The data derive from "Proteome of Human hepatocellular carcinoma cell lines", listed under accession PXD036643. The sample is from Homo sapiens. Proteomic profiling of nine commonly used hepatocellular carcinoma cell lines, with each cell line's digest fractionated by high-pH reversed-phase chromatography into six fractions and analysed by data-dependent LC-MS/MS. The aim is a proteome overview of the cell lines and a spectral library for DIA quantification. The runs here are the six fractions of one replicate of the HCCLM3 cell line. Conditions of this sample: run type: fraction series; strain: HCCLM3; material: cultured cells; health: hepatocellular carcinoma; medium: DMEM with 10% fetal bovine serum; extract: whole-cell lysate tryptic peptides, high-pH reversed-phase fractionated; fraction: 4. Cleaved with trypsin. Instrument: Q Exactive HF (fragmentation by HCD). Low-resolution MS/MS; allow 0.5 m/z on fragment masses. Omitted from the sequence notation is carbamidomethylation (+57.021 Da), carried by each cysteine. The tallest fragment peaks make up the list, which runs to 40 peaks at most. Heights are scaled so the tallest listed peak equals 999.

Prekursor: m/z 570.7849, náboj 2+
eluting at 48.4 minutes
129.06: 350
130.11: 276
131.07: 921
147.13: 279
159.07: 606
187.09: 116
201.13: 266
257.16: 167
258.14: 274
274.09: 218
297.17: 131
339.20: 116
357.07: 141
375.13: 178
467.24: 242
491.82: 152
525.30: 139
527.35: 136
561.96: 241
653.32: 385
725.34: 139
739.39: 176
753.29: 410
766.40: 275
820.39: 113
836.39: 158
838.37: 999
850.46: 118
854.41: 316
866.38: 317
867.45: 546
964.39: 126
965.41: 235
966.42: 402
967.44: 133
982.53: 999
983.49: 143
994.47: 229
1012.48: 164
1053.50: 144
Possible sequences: no peptide assigned